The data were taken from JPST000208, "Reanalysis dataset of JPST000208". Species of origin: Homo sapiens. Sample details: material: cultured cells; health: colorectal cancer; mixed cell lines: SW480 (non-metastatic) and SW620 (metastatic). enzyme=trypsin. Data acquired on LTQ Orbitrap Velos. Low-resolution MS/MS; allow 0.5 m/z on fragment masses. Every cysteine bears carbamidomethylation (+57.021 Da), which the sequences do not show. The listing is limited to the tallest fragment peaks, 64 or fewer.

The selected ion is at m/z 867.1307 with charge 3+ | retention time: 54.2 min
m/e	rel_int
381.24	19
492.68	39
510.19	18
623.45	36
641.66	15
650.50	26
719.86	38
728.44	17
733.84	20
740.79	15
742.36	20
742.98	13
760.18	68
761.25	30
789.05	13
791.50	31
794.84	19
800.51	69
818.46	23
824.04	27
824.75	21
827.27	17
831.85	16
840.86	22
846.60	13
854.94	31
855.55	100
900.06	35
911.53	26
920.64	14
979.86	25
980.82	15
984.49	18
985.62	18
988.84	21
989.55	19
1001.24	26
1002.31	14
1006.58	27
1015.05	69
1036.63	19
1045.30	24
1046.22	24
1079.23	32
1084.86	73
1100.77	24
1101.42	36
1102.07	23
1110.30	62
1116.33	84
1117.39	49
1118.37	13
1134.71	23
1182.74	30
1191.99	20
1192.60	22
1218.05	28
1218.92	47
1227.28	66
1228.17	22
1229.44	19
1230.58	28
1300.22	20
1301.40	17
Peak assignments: y3 381.24 | y4 510.19 | y5 623.45 | y6 760.18 | y8 1001.24 | y9 1116.33 | y10 1229.44 | y15²⁺ 900.06 | y17²⁺ 1015.05 | y18²⁺ 1079.23 | y18³⁺ 719.86 | b13²⁺ 742.36 | b16²⁺ 920.64 | b17²⁺ 988.84 | b18²⁺ 1045.30 | b19²⁺ 1110.30 | b21²⁺ 1227.28 | b15-H2O²⁺ 854.94 | b17-H2O²⁺ 979.86 | b18-H2O²⁺ 1036.63 | b21-H2O²⁺ 1218.05 | b11²⁺ or y11²⁺ 650.50 | y6 M+1 761.25 | y8 M+1 1002.31 | y9 M+1 1117.39
Putative peptide: EALEKTEKQLEAIDQLHLEYAK (near certain, 99%)
Mods: none | Precursor mass error: +6.2 ppm | Share of listed intensity explained: 46% | Cleavages seen: 11 of 21 | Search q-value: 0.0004 | Precursor neutral mass: 2598.370 Da